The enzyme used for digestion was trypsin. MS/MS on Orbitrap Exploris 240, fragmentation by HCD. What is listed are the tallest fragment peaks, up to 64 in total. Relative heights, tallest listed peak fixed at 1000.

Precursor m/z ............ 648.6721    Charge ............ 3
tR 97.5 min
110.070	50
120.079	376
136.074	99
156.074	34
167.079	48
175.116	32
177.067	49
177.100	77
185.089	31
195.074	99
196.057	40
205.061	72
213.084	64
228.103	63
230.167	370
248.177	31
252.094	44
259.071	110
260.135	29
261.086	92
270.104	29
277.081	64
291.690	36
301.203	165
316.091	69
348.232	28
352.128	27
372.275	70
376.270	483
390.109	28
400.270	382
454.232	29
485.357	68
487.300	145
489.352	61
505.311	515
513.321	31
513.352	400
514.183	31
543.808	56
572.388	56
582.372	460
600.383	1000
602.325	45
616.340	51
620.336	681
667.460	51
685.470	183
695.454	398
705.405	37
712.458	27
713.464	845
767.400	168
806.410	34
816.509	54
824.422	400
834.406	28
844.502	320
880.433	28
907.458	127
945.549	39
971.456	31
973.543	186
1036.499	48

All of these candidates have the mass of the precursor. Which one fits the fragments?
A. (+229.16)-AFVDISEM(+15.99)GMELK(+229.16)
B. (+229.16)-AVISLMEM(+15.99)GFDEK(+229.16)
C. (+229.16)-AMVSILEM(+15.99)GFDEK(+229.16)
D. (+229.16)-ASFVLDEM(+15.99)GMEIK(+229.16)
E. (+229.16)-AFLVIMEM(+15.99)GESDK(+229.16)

B

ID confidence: firm
Matched peaks:
120.079: imm F
177.067: internal M(+15.99)G-CO
205.061: internal M(+15.99)G
230.167: whole tag
259.071: internal EM(+15.99)-H2O
261.086: internal ME
277.081: internal EM(+15.99)
301.203: b1
352.128: internal M(+15.99)GF
372.275: a2
376.270: y1
400.270: b2
485.357: a3
487.300: y2-H2O
505.311: y2
513.352: b3
572.388: a4
582.372: b4-H2O
600.383: b4
602.325: y3-H2O
620.336: y3
685.470: a5
695.454: b5-H2O
713.464: b5
767.400: y4
806.410: y5-H2O
816.509: a6
824.422: y5
844.502: b6
907.458: y6-CH4SO
945.549: a7
971.456: y6
973.543: b7
1036.499: y7-CH4SO